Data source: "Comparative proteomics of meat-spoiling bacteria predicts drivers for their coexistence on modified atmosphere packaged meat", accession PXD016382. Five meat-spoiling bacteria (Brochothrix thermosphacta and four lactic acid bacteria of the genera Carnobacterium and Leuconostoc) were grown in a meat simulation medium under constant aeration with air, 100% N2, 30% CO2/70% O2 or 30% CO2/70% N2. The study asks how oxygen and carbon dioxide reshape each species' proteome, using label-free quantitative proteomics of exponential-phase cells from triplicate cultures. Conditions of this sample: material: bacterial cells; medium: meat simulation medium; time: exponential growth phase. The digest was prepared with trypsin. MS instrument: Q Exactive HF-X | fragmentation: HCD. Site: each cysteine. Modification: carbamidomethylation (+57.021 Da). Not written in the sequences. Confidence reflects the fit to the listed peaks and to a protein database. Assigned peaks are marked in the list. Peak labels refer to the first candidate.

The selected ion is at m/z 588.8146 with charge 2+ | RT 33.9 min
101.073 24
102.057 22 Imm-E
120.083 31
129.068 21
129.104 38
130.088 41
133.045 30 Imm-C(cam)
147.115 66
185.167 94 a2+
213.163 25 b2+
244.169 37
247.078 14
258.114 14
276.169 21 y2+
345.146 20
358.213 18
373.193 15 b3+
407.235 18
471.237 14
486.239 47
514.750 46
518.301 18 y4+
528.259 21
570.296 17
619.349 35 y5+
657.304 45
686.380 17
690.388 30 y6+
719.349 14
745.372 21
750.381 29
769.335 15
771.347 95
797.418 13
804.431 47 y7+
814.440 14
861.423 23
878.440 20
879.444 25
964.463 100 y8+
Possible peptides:
1. VICNATLETR (confident)
PTMs: only the fixed ones | Share of listed intensity explained: 35% | Bond coverage: 6 of 9 | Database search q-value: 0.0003 | From protein: Multifunctional fusion protein (rph, A0AAW9JSX9) | Location: 37-46
Looks chimeric with: ARENGENIQDEM[Oxidation]LVK (3+, m/z 587.96): 147.115: y1+, 471.237: b4+, 528.259: b5+, 657.304: b6+, 750.381: y6+, 771.347: b7+, 878.440: y7+